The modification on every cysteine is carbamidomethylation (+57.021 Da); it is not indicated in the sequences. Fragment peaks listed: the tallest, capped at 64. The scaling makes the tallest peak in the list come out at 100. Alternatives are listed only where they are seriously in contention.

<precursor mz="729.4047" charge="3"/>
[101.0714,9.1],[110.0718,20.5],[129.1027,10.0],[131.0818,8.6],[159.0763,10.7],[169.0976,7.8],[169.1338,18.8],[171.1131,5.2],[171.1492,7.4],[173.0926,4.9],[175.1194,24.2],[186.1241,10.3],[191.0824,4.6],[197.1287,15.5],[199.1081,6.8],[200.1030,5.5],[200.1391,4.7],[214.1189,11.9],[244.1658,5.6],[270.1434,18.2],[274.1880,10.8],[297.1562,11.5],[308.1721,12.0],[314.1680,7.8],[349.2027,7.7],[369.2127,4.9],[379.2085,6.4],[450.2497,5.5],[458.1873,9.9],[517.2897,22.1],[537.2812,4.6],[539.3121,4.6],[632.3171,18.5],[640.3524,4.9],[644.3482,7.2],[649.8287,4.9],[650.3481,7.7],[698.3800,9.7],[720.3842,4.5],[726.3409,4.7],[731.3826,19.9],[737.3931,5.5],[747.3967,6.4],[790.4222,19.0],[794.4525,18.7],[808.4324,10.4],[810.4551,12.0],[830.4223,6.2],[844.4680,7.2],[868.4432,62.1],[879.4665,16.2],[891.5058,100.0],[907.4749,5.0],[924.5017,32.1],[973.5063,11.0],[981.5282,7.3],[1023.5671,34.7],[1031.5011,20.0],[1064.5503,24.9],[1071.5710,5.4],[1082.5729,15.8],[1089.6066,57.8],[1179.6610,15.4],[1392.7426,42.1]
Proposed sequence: AVHAASLSAAQGVVNIGTGHAVR
Estimated confidence: 0.90
Alternatives: none
Chemical formula: C93H156N32O29 | Calculated monoisotopic mass: 2185.1716 Da | Precursor mass error: +9.4 ppm | Explained intensity: 30% | Cleavages seen: 17 of 22 | From protein: dTDP-6-deoxy-L-talose 4-dehydrogenase (NAD(P)(+)) (tal1, A0ABY3YZP2) | Organism: Streptomyces rimosus | Residues whose order the peaks leave open: A1-V2, L7-S8, I16-G17, G19-A21
Fragment assignments:
ion	m/z
imm(Q)	101.0714
imm(H)	110.0718
b2	171.1131
y1	175.1194
y2	274.1880
b3	308.1721
b4	379.2085
b5	450.2497
b6	537.2812
y5	539.3121
y6	640.3524
b8	737.3931
b9-18	790.4222
b9	808.4324
y8	810.4551
b10	879.4665
y9-17	907.4749
y9	924.5017
y10	1023.5671
b12	1064.5503
y12	1179.6610

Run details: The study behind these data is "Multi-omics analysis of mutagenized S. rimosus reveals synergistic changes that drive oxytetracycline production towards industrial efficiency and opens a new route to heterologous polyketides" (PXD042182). Origin (species): Streptomyces rimosus subsp. rimosus. Sample details: material: cells. The peptides result from digestion with trypsin. Acquisition was done on Q Exactive HF. Fragments with a clear isotope pattern were recalculated as singly charged ions.